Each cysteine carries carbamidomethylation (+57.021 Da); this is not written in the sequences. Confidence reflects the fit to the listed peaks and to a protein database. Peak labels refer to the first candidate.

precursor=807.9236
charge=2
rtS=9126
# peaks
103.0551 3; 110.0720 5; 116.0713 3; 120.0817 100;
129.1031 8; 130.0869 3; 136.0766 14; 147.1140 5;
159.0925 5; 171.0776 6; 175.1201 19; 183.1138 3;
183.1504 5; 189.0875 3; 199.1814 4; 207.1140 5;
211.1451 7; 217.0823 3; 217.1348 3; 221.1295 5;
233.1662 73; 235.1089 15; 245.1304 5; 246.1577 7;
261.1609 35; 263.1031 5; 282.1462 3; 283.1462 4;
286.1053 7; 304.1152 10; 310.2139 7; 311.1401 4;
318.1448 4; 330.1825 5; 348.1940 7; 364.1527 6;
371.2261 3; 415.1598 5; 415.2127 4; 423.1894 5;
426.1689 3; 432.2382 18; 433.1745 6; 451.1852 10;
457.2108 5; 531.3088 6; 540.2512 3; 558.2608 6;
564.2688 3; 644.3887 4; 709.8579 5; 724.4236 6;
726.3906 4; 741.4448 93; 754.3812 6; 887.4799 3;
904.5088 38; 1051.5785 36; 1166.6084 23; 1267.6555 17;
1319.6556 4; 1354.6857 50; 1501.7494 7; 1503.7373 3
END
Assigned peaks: y1 (175.1201); y2 (246.1577); y3 (432.2382); y4 (531.3088); y5 (644.3887); y6 (741.4448); y6++ (371.2261); y7 (904.5088); y8 (1051.5785); y9 (1166.6084); y10 (1267.6555); y11 (1354.6857); y12 (1501.7494); b2 (261.1609); b3 (348.1940); b5 (564.2688); y3-NH3 (415.2127); y6-NH3 (724.4236); y7-NH3 (887.4799); b3-H2O (330.1825); a2 (233.1662); ST-H2O internal (171.0776); PL-CO internal (183.1504); ST internal (189.0875); FS-CO internal (207.1140); PL internal (211.1451); TD internal (217.0823); FS internal (235.1089); DF internal (263.1031); FY-CO internal (283.1462); STD-H2O internal (286.1053); STD internal (304.1152); PLV internal (310.2139); FY internal (311.1401); TDF internal (364.1527); DFY internal (426.1689); FSTD internal (451.1852); imm F (120.0817); imm Y (136.0766); imm W (159.0925)
Peptide matches: {"IFSTDFYPLVWAR": 0.99}
Modified residues: none
Elemental formula: C80H111N17O19
Calculated monoisotopic mass: 1613.8242 Da
Intensity explained: 87%
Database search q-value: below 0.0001
Protein match: Ubiquinone biosynthesis monooxygenase COQ6, mitochondrial (COQ6, Q5AHZ4)
Position in protein: 444-456
Observed mass: 1613.833 Da

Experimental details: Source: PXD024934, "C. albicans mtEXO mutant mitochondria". Material from Candida albicans was analysed. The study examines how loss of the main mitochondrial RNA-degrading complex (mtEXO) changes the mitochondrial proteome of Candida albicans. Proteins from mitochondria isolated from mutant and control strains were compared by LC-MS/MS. The sample: material: isolated mitochondria; extract: FASP trypsin digest. The digesting enzyme was trypsin. Instrument and fragmentation method: LTQ Orbitrap Elite, HCD.